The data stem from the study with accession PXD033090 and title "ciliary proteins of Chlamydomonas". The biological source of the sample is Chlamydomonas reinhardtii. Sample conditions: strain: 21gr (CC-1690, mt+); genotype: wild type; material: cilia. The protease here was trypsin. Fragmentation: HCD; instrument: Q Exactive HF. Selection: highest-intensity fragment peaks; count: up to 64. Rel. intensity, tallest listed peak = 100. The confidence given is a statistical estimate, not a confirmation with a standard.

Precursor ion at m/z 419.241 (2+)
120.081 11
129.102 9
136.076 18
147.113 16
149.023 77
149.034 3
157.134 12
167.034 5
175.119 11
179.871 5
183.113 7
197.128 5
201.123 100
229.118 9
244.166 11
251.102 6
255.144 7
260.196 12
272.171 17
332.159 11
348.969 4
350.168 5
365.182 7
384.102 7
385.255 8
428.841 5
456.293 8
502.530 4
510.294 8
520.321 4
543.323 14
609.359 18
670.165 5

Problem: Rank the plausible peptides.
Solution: {"DIVSYLK": "95%"}

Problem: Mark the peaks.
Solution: {"a2": 201.12, "y5": 609.36, "Y immonium": 136.08, "y1": 147.11, "y2": 260.20, "internal-VSY-H2O": 332.16, "b2": 229.12, "y1-H2O": 129.10, "y4": 510.29, "internal-SY": 251.10, "internal-VSY": 350.17}